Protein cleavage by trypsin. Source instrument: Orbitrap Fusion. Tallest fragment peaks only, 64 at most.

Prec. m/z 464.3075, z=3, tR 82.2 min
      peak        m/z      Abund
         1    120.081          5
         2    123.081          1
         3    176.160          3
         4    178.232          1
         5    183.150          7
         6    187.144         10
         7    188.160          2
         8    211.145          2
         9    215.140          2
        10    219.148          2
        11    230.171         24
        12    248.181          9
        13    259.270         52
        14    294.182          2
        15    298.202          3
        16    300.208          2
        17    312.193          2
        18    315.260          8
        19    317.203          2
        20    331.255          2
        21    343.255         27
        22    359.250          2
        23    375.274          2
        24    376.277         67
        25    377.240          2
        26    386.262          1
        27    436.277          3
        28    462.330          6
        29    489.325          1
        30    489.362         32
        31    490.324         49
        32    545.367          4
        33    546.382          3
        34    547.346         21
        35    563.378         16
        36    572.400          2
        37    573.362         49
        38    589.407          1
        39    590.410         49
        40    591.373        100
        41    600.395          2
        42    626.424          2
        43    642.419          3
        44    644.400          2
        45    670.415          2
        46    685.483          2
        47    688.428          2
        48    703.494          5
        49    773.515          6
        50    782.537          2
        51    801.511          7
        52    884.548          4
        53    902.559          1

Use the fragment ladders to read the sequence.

Converting the precursor at m/z 464.3075 (3+) to neutral mass gives 1389.901 Da.

y series, C-terminal residue first, counted from water plus a proton (19.018):
y1 376.277: +357.259 = K(+229.16)
y2 489.362: +113.085 = L/I
y3 590.410: +101.048 = T
y4 703.494: +113.084 = L/I
MH+ minus the last y ion: 687.41 = an unassigned stretch

b-ion series, N-terminus onward, starting at 1.007 (a proton):
b1 343.255: +342.248 = L/I with the terminal +229.16
b2 490.324: +147.069 = F
b3 591.373: +101.049 = T
b4 688.428: +97.055 = P
b5 801.511: +113.083 = L/I
b6 902.559: +101.048 = T
Delta mass, final b ion to full peptide (MH+ minus water): 470.34 = tentatively K(+229.16) + L/I, order unknown

Sequence matched: (+229.16)-LFTPITIK(+229.16) (theoretical mass 1389.900 Da). Telling L from I takes more than these masses.

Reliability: almost certain, 99%
Fragment assignments: immonium F 120.081 | internal PI-CO 183.150 | internal IT-CO 187.144 | internal PI 211.145 | internal IT 215.140 | intact tag 230.171 | internal TPI-H2O 294.182 | internal TPI 312.193 | a1 315.260 | b1 343.255 | y1-NH3 359.250 | y1 376.277 | a2 462.330 | y2 489.362 | b2 490.324 | a3 563.378 | y3-H2O 572.400 | b3-H2O 573.362 | y3 590.410 | b3 591.373 | b4-H2O 670.415 | y4-H2O 685.483 | b4 688.428 | y4 703.494 | a5 773.515 | y5-H2O 782.537 | b5 801.511 | b6-H2O 884.548 | b6 902.559